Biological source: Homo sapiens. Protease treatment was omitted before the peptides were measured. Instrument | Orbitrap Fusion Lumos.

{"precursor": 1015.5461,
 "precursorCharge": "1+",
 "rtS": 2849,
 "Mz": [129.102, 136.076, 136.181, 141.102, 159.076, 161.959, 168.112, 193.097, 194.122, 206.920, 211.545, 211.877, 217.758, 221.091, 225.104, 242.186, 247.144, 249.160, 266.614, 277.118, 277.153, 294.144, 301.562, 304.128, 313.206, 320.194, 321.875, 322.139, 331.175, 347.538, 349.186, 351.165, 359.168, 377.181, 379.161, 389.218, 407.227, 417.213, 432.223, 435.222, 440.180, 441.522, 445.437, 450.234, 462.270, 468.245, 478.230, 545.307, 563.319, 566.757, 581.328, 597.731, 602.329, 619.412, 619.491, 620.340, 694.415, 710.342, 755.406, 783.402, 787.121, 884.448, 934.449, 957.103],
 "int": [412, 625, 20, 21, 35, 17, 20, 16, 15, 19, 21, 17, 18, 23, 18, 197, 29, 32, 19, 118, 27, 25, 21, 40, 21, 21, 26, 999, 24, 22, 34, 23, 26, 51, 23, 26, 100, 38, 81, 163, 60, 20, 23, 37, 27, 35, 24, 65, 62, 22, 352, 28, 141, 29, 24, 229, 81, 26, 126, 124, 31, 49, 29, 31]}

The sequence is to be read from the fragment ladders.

Neutral mass 1014.539 Da (precursor m/z 1015.5461, 1+).

b fragments, read from the N-terminus, starting with one proton (1.007):
b2 159.076: +158.069 = a gap consistent with A + S, or G + T
b3 322.139: +163.063 = Y
b4 435.222: +113.083 = L/I
b5 563.319: +128.097 = K
b6 620.340: +57.021 = G
b7 783.402: +163.062 = Y
b8 884.448: +101.046 = T
Between the last b ion and the whole peptide (MH+ - H2O): 113.09 = L/I

That gives [gap 158.069]YLKGYTL; these steps do not settle the rest. I and L are not distinguished.

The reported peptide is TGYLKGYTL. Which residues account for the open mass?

158.069 Da is TG, whose residues add up to 158.069.
Calculated mass 1014.539 Da; observed 1014.539 Da.

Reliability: 0.99
Ion assignments: 136.08 is imm Y, 159.08 is b2, 193.10 is internal GY-CO, 221.09 is internal GY, 242.19 is internal LK, 249.16 is internal YL-CO, 277.15 is internal YL, 294.14 is a3, 322.14 is b3, 349.19 is internal KGY, 407.23 is a4, 417.21 is b4-H2O, 435.22 is b4, 450.23 is internal KGYT, 462.27 is internal GYLK, 545.31 is b5-H2O, 563.32 is b5, 581.33 is y5, 602.33 is b6-H2O, 620.34 is b6, 694.42 is y6, 755.41 is a7, 783.40 is b7, 884.45 is b8